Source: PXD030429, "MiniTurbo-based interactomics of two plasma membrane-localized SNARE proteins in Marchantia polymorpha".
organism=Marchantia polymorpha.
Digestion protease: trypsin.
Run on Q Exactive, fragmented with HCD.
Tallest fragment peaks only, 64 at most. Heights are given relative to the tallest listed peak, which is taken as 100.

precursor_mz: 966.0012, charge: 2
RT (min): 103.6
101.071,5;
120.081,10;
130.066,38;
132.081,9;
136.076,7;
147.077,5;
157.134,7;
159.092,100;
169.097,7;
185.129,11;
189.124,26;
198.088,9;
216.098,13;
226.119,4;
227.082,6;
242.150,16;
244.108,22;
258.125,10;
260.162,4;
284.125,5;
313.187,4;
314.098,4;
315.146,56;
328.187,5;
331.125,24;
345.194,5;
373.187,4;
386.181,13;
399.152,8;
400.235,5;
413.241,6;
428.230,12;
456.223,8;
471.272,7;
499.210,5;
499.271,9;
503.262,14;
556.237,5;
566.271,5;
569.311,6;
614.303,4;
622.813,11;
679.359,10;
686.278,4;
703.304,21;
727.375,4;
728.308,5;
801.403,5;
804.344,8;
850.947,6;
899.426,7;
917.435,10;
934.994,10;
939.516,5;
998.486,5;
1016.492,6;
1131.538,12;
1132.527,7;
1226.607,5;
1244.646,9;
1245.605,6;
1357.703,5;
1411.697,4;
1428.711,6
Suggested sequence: TNDPAGFTIVDLLAWGALG (0.99)
Precursor mass error: +2.2 ppm
Share of listed intensity explained: 68%
Cleavage: one end was not made by the enzyme
Order taken from the database: T1-N2, P4-A5, V10-D11, W15-G16, L18-G19
Explained peaks: 120.081 immonium F, 157.134 internal LA-CO, 159.092 immonium W, 169.097 internal PA, 185.129 internal LA, 189.124 y_2, 198.088 b_2-H2O, 216.098 b_2, 226.119 internal PAG, 242.150 y_3-H2O, 244.108 internal WG, 258.125 internal AW, 260.162 y_3, 284.125 internal DPA, 314.098 b_3-NH3, 315.146 internal AWG, 328.187 internal IVD, 331.125 b_3, 373.187 internal PAGF, 386.181 internal AWGA, 413.241 internal DLLA, 428.230 internal LAWG, 499.210 b_5, 503.262 y_5, 556.237 b_6, 686.278 b_7-NH3, 703.304 b_7, 804.344 b_8, 899.426 b_9-H2O, 917.435 b_9, 998.486 b_10-H2O, 1131.538 b_11, 1226.607 b_12-H2O, 1357.703 b_13, 1411.697 b_14-NH3